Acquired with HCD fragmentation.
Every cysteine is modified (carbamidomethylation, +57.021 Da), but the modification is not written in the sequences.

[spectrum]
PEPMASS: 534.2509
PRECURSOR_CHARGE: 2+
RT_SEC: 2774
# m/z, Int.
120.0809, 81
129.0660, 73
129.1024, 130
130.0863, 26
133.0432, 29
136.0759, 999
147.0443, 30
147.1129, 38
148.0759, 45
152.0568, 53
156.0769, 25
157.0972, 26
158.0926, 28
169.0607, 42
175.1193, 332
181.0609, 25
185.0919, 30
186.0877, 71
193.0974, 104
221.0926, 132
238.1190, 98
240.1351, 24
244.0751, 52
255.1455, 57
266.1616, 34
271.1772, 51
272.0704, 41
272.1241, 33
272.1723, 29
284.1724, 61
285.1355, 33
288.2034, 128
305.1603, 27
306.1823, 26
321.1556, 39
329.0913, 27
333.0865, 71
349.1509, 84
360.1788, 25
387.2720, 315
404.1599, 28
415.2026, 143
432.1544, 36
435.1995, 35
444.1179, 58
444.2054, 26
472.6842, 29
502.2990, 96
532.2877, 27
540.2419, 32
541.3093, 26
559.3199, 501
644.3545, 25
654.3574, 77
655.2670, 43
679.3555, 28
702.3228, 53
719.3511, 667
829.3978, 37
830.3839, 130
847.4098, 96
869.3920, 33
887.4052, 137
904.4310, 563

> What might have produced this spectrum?
* YGQCGDVLR [99%]

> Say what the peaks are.
136.0759 Y immonium | 719.3511 y6 | 904.4310 y8 | 559.3199 y5 | 175.1193 y1 | 387.2720 y3 | 415.2026 y7-H2O++ | 887.4052 y8-NH3 | 221.0926 b2 | 830.3839 y7-NH3 | 288.2034 y2 | 193.0974 a2 | 847.4098 y7 | 502.2990 y4 | 349.1509 b3 | 333.0865 int(CGD) | 186.0877 int(GQ) | 702.3228 y6-NH3 | 271.1772 y2-NH3 | 321.1556 a3 | 829.3978 y7-H2O | 432.1544 int(CGDV) | 272.1241 int(GDV) | 133.0432 C(cam) immonium | 158.0926 y1-NH3 | 444.2054 y8-NH3++ | 541.3093 y5-H2O | 360.1788 y6++

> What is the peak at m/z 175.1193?
The ion y1 accounts for m/z 175.1193: the last residue (R), charge 1+.

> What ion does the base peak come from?
m/z 136.0759 is identified as Y immonium, representing the immonium ion of tyrosine.

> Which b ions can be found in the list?
b2 and b3.